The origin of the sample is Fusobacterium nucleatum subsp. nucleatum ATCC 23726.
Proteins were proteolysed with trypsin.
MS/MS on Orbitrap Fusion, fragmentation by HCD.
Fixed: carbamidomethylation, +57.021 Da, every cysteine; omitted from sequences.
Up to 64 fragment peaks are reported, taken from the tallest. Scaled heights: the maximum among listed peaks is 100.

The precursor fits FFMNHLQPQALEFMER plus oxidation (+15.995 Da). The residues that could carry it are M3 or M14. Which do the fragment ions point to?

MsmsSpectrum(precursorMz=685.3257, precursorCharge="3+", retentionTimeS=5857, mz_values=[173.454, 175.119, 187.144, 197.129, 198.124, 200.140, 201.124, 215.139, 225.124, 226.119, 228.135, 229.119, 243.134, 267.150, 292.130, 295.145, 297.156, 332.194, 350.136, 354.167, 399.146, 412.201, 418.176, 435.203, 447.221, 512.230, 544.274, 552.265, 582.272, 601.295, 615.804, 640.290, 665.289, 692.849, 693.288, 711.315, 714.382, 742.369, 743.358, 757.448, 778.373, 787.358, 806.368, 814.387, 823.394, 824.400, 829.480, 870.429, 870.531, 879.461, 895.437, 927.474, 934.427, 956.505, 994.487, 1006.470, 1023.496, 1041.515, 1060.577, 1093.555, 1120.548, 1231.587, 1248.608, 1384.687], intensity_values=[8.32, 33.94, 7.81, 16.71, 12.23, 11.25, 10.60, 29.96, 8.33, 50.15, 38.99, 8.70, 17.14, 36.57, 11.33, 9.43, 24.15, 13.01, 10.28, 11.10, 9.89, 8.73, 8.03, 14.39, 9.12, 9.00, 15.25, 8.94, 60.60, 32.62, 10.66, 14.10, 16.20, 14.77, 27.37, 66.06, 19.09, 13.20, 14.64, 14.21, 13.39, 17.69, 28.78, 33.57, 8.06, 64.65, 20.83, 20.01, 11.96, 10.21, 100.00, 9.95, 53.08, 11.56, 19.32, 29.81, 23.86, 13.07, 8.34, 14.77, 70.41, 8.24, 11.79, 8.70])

M3 accounts for y5 at 711.315, y7 at 895.437 and y9 at 1120.548, which M14 cannot do. It sits on M3: FFM[Oxidation]NHLQPQALEFMER.

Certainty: near certain
Annotation:
| m/z | ion |
|---|---|
| 175.119 | y1 +R |
| 435.203 | y3 +ME |
| 582.272 | y4 +F |
| 711.315 | y5 +E |
| 824.400 | y6 +L |
| 895.437 | y7 +A |
| 1023.496 | y8 +Q |
| 1120.548 | y9 +P |
| 1248.608 | y10 +Q |
| 295.145 | b2 +FF |
| 693.288 | b5 +M[Oxidation]NH |
| 806.368 | b6 +L |
| 934.427 | b7 +Q |
| 418.176 | y3-17 |
| 1006.470 | y8-17 |
| 552.265 | y9-17^2+ |
| 1231.587 | y10-17 |
| 615.804 | y10-18^2+ |
| 742.369 | b6-64 |
| 870.429 | b7-64 |
| 267.150 | a2 |
| 665.289 | a5 |
| 778.373 | a6 |
| 198.124 | internal QP-28 |
| 215.139 | internal LE-28 |
| 225.124 | internal LE-18 |
| 226.119 | internal QP |
| 243.134 | internal LE |
| 297.156 | internal PQA |
| 399.146 | internal M[Oxidation]NH |
| 512.230 | internal M[Oxidation]NHL |
Further peaks fit a co-eluting peptide: INIIDTPGHVDFTVEVER, charge 3, m/z 685.36; its peaks: b2 228.135, y7 879.461, y8 994.487, b10 1060.577, y9 1093.555, y12 1384.687